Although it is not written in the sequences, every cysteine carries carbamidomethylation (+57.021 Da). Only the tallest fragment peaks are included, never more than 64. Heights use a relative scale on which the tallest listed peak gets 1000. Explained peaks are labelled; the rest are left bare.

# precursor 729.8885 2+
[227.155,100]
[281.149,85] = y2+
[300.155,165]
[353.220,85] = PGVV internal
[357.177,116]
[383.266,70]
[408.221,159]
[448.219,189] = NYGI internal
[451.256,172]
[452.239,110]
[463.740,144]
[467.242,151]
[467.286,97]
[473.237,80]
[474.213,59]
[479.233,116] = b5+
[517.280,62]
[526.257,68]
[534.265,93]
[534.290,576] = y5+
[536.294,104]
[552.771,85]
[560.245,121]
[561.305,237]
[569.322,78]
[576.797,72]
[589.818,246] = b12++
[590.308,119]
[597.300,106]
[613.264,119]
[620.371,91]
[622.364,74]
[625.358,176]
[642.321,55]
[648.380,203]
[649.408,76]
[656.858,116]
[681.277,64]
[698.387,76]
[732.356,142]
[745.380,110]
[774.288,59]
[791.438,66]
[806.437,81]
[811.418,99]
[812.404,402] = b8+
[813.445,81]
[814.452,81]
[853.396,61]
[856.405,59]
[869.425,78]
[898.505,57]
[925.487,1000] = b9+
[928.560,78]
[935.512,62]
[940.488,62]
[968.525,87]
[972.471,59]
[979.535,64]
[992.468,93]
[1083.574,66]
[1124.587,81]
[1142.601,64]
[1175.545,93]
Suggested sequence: AGHVNYGIIPGVVY
Confidence in the match: 0.65
Other candidates: -

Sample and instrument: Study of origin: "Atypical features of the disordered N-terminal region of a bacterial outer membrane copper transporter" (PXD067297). The sample was prepared from Caulobacter vibrioides NA1000. Experimental condition: strain: NA1000; medium: PYE. Enzymatic digestion was performed using trypsin. Acquisition was done on timsTOF Pro.